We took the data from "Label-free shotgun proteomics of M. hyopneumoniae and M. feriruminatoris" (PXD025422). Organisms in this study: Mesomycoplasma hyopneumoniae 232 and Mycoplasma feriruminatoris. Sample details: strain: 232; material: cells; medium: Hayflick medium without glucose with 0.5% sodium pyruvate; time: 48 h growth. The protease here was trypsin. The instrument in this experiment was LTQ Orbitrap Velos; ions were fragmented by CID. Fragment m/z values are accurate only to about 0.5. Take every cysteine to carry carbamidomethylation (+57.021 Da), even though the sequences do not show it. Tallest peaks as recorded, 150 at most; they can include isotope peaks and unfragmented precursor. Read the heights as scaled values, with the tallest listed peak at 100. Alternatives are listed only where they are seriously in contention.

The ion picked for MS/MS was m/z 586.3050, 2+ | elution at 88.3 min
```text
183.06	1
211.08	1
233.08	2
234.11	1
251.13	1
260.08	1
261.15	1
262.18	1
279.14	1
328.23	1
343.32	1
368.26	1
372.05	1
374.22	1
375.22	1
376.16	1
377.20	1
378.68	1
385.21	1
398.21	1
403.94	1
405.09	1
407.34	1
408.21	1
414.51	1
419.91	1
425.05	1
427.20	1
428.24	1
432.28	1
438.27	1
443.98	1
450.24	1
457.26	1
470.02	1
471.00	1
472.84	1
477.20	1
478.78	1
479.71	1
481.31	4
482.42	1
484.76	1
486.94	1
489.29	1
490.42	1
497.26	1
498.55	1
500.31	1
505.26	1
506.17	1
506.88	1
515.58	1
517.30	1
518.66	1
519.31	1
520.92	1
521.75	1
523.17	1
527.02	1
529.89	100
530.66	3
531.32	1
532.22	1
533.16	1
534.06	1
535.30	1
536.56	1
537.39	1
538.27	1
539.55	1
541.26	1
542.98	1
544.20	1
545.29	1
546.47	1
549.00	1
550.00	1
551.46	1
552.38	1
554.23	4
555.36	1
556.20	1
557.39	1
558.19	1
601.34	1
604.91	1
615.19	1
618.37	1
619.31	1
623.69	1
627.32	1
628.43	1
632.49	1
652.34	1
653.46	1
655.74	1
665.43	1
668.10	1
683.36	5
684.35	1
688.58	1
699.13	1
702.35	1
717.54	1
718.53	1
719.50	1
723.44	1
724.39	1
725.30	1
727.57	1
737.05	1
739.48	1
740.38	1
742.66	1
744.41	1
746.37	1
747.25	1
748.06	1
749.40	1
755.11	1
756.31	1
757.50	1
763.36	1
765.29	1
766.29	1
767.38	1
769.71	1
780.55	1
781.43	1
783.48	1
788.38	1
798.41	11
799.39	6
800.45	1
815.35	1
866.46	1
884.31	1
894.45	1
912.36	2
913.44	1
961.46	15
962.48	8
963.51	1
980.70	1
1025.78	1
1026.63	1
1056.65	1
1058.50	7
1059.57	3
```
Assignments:
y4	554.23
y5	683.36
y6	798.41
y7	961.46
y7(2+)	481.31
y8	1058.50
y8(2+)	529.89
b7	912.36
y4 13C	555.36
y5 13C	684.35
y6 13C	799.39
b7 13C	913.44
y7 13C	962.48
y8 13C	1059.57
Peptide: LPYDEFFIK
Confidence: 99%
PTMs: none
Chemical formula: C59H82N10O15
Explained intensity: 74%
Protein's organism: Mesomycoplasma hyopneumoniae
Order taken from the database: I8-K9